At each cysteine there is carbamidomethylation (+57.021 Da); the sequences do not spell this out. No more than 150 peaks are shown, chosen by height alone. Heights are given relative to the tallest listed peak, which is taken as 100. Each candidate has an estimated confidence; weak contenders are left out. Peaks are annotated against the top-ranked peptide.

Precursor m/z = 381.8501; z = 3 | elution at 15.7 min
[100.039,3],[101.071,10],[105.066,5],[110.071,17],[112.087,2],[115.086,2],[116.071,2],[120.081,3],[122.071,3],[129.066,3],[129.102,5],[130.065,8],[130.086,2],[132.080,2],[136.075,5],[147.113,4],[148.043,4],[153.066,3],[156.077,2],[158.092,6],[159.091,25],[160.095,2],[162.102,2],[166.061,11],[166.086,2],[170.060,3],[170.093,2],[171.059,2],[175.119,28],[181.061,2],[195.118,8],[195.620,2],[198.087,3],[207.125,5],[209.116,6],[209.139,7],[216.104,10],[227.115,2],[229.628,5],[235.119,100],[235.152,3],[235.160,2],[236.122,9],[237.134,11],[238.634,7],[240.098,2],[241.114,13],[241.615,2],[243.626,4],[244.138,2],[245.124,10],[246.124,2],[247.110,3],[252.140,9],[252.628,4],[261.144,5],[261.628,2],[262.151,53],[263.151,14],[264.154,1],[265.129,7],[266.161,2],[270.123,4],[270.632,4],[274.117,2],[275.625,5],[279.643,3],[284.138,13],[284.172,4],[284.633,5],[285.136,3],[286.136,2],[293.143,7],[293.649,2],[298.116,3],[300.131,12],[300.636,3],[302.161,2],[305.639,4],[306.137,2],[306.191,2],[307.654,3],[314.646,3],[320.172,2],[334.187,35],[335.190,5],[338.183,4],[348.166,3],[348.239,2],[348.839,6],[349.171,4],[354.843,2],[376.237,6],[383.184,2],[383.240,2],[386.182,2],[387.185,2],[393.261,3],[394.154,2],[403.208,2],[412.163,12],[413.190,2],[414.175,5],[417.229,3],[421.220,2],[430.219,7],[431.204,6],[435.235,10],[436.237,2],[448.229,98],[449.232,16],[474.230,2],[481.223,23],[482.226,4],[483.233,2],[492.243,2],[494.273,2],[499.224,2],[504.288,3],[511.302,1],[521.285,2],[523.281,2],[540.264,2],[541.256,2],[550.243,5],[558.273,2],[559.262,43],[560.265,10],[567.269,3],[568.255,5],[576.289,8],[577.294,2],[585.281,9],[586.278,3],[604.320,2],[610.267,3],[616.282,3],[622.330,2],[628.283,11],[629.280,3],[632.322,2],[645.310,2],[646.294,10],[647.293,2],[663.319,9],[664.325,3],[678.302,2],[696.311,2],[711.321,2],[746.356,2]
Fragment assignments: 175.119 is y1; 262.151 is y2; 448.229 is y3; 576.289 is y4; 663.319 is y5; 235.119 is b2; 334.187 is b3; 481.223 is b4; 241.114 is b4++; 568.255 is b5; 284.633 is b5++; 696.311 is b6; 158.092 is y1-NH3; 244.138 is y2-H2O; 245.124 is y2-NH3; 430.219 is y3-H2O; 431.204 is y3-NH3; 216.104 is y3-NH3++; 558.273 is y4-H2O; 559.262 is y4-NH3; 279.643 is y4-H2O++; 645.310 is y5-H2O; 646.294 is y5-NH3; 746.356 is y6-CH4SO; 417.229 is b4-CH4SO; 550.243 is b5-H2O; 275.625 is b5-H2O++; 632.322 is b6-CH4SO; 678.302 is b6-H2O; 207.125 is a2; 306.191 is a3; 540.264 is a5; 209.139 is int. HV-CO; 237.134 is int. HV; 246.124 is int. WS-CO; 247.110 is int. VM(ox); 274.117 is int. WS; 101.071 is Imm-Q; 110.071 is Imm-H; 112.087 is Imm-R-NH3; 159.091 is Imm-W; 160.095 is Imm-W isotope; 236.122 is b2 isotope; 241.615 is b4++ isotope; 263.151 is y2 isotope; 264.154 is y2 2nd isotope; 285.136 is b5++ isotope; 335.190 is b3 isotope; 449.232 is y3 isotope; 482.226 is b4 isotope; 483.233 is b4 2nd isotope; 560.265 is y4-NH3 isotope; 577.294 is y4 isotope; 647.293 is y5-NH3 isotope; 664.325 is y5 isotope
Proposed peptides:
  PHVM(ox)SQWSR (prob. 99%)
Matched intensity: 65%
Cleavages seen: 7 of 8
Observed mass: 1142.528 Da

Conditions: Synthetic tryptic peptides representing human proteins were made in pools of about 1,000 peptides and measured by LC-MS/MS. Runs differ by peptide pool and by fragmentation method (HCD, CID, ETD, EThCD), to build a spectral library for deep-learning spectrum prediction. Sample conditions: run type: standard; material: synthetic tryptic peptide pool. Spectra from Orbitrap Fusion ETD, fragmentation method HCD. Sample: chemically synthesised peptides.